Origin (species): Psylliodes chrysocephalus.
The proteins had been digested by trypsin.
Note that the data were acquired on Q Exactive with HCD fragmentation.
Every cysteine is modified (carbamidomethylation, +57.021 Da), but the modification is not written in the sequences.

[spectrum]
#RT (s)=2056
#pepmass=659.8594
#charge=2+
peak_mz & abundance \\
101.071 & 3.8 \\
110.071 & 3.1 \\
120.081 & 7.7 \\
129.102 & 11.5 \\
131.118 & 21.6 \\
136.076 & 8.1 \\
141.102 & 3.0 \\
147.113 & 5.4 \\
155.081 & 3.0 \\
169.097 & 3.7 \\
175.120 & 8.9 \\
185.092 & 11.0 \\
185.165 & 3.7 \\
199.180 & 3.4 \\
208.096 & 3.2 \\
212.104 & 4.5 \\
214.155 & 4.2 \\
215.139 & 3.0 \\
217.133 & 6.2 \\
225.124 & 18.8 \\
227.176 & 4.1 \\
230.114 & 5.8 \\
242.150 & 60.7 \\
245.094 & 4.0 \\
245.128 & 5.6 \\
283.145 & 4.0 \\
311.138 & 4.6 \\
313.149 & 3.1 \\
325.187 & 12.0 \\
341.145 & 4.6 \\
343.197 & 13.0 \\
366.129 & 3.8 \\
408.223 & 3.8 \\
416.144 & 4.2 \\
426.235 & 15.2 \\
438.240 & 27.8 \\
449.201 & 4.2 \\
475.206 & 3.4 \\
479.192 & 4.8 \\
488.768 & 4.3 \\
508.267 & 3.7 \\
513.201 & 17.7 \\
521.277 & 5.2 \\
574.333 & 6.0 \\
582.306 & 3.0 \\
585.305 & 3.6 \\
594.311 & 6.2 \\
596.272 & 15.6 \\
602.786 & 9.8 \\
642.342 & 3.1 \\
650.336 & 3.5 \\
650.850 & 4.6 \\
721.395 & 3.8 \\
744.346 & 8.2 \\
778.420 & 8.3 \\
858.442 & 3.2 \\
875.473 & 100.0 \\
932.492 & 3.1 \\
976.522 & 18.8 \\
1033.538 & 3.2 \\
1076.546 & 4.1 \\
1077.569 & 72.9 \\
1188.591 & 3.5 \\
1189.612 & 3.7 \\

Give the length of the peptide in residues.
Peptide length = 12 residues.

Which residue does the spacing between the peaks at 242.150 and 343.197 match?
Subtraction gives 101.047, which matches the residue mass of threonine (T) (101.048).

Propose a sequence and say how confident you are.
* IQTTPGFANTLR (prob. 99%)

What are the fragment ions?
101.071	imm. Q
120.081	imm. F
155.081	internal PG
175.120	y1
212.104	internal QT-H2O
214.155	a2
215.139	internal TL
225.124	b2-NH3
230.114	internal QT
242.150	b2
325.187	b3-H2O
343.197	b3
426.235	b4-H2O
438.240	y8++
488.768	y9++
574.333	y5
594.311	y11-H2O++
650.850	precursor-H2O++
721.395	y6
778.420	y7
858.442	y8-NH3
875.473	y8
976.522	y9
1077.569	y10
1188.591	y11-NH3

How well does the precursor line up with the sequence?
A theoretical m/z of 659.8593 puts the error at +0.1 ppm.

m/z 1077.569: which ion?
Ion y10 is the peak at m/z 1077.569: the last 10 residues (TTPGFANTLR), charge 1+.

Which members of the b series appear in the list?
b2 and b3.